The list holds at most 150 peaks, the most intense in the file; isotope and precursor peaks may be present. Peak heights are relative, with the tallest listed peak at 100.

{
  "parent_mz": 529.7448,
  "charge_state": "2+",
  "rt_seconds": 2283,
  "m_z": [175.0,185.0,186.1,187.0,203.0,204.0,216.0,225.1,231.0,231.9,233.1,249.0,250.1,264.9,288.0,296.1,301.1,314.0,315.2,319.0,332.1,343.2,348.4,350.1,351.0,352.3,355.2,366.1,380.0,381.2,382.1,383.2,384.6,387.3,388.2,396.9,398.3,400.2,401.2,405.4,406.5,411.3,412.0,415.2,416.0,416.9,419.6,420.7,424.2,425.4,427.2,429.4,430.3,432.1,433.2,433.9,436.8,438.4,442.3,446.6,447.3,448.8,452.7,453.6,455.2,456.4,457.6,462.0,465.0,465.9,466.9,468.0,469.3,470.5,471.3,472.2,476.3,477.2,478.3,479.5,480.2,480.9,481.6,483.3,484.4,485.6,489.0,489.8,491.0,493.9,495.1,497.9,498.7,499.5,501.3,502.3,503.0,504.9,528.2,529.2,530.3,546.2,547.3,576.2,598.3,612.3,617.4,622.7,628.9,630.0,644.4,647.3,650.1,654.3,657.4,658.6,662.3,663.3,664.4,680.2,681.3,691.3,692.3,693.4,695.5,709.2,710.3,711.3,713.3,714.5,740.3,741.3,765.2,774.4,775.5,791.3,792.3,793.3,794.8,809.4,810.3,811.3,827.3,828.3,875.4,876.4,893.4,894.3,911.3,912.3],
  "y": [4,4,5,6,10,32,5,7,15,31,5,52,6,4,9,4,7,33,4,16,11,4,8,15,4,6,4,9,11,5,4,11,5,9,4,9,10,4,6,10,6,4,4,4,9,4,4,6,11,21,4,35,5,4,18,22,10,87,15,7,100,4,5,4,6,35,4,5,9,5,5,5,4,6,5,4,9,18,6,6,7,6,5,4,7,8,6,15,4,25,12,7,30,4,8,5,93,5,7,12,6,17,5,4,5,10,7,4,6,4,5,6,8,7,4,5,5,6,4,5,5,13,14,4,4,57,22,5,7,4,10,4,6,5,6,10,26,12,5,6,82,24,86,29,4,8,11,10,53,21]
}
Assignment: C(+57.02)ASKVYTTE (secure, 99%)
Chemical formula: C44H71N11O17S; Calculated monoisotopic mass: 1057.4750 Da; Precursor mass error: +0.0 ppm; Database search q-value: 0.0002; Protein match: ATP-dependent 6-phosphofructokinase (pfk1, O42938); Position in protein: 818-826; Species: Schizosaccharomyces pombe; Precursor neutral mass: 1057.475 Da
Assignments: 249.0 = y2 | 350.1 = y3 | 612.3 = y5 | 740.3 = y6 | 827.3 = y7 | 231.9 = b2 | 319.0 = b3 | 546.2 = b5 | 709.2 = b6 | 810.3 = b7 | 911.3 = b8 | 456.4 = b8++ | 231.0 = y2-H2O | 809.4 = y7-H2O | 301.1 = b3-H2O | 691.3 = b6-H2O | 692.3 = b6-NH3 | 792.3 = b7-H2O | 893.4 = b8-H2O | 204.0 = a2 | 351.0 = y3 M+1 | 547.3 = b5 M+1 | 693.4 = b6-NH3 M+1 | 710.3 = b6 M+1 | 741.3 = y6 M+1 | 811.3 = b7 M+1 | 828.3 = y7 M+1 | 912.3 = b8 M+1

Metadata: The sample comes from Schizosaccharomyces pombe OY26. Conditions of this sample: strain: oy26; material: whole cell lysate; extract: in-gel digest with GluC. The protease used was Glu-C. Fragment spectra were generated by CID and measured on LTQ Orbitrap Elite. Fragments were measured at unit resolution, so match them within 0.5 m/z.